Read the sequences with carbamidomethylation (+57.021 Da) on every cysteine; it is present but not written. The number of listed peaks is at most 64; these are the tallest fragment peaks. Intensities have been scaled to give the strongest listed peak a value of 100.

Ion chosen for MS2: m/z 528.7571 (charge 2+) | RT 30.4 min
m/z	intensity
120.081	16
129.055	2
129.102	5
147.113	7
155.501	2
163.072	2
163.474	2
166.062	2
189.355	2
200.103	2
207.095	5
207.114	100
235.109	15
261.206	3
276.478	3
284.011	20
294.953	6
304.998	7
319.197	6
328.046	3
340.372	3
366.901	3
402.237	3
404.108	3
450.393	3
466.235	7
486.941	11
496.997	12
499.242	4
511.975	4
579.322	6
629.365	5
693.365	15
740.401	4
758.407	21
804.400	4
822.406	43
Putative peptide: SFENLM(+15.99)ATK (0.99)
Molecular formula: C45H73N11O16S
Mass error: +3.7 ppm
Share of listed intensity explained: 70%
Bonds covered: 6 of 8
Source protein: Regulator of G-protein signaling 13 (RGS13, O14921)
Organism: Homo sapiens
Measured neutral mass: 1055.500 Da
Order taken from the database: S1-F2, A7-T8
Fragment annotation: 147.113: y1 +K, 319.197: y3 +AT, 466.235: y4 +M(+15.99), 579.322: y5 +L, 693.365: y6 +N, 822.406: y7 +E, 235.109: b2 +SF, 129.102: y1-H2O, 402.237: y4-CH4SO, 629.365: y6-CH4SO, 758.407: y7-CH4SO, 804.400: y7-H2O, 207.114: a2, 120.081: F immonium

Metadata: This one is from Homo sapiens. Precursor fragmentation: HCD.